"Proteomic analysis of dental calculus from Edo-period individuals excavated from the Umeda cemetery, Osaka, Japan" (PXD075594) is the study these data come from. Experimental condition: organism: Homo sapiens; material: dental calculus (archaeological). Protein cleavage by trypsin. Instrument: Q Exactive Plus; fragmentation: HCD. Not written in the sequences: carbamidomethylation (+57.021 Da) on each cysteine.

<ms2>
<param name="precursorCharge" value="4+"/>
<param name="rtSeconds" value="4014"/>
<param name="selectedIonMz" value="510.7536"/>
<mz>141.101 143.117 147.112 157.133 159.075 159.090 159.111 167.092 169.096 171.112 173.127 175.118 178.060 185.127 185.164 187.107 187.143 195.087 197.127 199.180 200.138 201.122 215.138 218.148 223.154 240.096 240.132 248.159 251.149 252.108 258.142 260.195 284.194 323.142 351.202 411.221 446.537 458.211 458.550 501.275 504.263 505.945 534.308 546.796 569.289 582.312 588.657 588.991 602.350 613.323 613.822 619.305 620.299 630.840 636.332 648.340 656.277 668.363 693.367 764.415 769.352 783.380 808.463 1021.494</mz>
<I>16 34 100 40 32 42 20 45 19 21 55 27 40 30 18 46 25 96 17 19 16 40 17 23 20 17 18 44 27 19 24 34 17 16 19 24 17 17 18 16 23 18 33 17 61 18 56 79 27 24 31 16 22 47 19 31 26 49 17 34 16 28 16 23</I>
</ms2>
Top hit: GHGAFGELHITHDVSAYTK
Chance of being right: 0.99
Elemental formula: C91H134N26O28
Calculated mass: 2038.9861 Da
Cleavages seen: 12 of 18
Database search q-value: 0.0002
Interpreted peaks:
mz,ion
147.112,y1
248.159,y2
411.221,y3
569.289,y5
668.363,y6
783.380,y7
1021.494,y9
636.332,y11^2
195.087,b2
252.108,b3
323.142,b4
656.277,b7
769.352,b8
458.211,b13^3
620.299,b12-H2O^2
167.092,a2
240.132,VSA-H2O internal
258.142,VSA internal
458.550,b13^3 isotope